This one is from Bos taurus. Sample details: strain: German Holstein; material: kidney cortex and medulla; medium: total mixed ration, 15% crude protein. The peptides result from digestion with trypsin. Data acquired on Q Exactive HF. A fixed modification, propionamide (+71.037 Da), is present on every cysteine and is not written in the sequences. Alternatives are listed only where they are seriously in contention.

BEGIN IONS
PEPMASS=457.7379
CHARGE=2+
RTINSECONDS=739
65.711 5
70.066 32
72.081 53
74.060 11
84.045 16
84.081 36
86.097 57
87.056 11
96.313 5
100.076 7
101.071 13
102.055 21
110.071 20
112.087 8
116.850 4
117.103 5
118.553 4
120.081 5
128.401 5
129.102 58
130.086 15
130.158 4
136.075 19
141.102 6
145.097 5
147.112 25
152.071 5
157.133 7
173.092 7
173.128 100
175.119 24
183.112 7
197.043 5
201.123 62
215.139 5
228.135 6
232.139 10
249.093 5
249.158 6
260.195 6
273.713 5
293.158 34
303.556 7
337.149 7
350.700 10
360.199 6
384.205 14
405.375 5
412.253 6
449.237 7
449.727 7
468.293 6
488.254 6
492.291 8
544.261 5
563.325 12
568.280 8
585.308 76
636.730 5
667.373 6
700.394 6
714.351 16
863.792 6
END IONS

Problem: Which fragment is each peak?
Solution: {"y1 +R": 175.119, "y2 +G": 232.139, "y3 +Q": 360.199, "y4 +Q": 488.254, "y5 +P": 585.308, "y5^2": 293.158, "y6 +E": 714.351, "b2 +SL": 201.123, "y5-NH3": 568.280, "b2-H2O": 183.112, "a2": 173.128, "imm P": 70.066, "imm E-H2O": 84.045, "imm L/I": 86.097, "imm Q": 101.071, "imm E": 102.055, "imm R-NH3": 112.087}

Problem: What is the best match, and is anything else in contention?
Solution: SLEPQQGR
Match confidence: very strong

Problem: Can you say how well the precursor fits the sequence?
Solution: Error -0.5 ppm vs. calculated m/z 457.7381.

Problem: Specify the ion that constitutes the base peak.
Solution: m/z 173.128 corresponds to a2, i.e. the first 2 residues (SL), charge 1+, minus CO.

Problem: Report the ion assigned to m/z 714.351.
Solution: m/z 714.351 = y6; the last 6 residues (EPQQGR), charge 1+.

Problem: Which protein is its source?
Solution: Family with sequence similarity 120 member C (FAM120C, A0AAA9SHG0), residues 1020 to 1027.